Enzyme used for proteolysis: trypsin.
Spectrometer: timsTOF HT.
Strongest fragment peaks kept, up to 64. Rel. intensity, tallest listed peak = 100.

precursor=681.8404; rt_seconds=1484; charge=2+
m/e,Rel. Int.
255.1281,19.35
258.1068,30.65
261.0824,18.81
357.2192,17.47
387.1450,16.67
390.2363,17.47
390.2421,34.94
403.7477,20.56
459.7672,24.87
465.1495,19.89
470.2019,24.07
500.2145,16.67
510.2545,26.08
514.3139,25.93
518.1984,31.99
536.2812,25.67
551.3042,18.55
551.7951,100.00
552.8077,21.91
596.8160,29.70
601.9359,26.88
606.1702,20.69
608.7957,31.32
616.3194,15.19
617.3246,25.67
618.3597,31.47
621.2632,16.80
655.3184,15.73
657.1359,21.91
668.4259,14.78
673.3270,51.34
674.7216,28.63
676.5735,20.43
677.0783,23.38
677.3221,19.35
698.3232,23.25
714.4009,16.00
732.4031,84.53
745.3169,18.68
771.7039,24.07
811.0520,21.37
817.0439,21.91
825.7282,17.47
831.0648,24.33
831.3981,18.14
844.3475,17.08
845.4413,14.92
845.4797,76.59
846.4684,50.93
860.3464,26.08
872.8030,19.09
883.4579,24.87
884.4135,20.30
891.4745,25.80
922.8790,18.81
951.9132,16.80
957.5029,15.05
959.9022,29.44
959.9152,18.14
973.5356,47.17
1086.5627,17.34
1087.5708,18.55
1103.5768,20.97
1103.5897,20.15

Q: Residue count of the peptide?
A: 11 residues long.

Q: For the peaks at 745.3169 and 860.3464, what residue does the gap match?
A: The spacing of 115.0295 matches aspartate (D), whose residue mass is 115.0269.

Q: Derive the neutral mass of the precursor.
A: By the relation M = (m/z − 1.00728) × 2, M is 1361.666 Da.

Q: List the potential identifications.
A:
  MEEQLNDISRK	0.99

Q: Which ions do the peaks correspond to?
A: y9^2 551.7951, y6 732.4031, y7 845.4797, precursor-17^2 673.3270, y8 973.5356, y3 390.2421, b4 518.1984, y5 618.3597, b10^2 608.7957, b7 860.3464, b6 745.3169, y6-18 714.4009, y10^2 616.3194

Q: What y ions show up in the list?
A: y3, y5, y6, y7, y8, y9 and y10.

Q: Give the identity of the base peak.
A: m/z 551.7951: y9^2, the last 9 residues (EQLNDISRK), charge 2+.

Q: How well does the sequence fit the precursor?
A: The expected m/z is 681.8377, making the error +3.9 ppm.

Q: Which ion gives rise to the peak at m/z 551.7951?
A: Peak at m/z 551.7951, assigned y9^2: the last 9 residues (EQLNDISRK), charge 2+.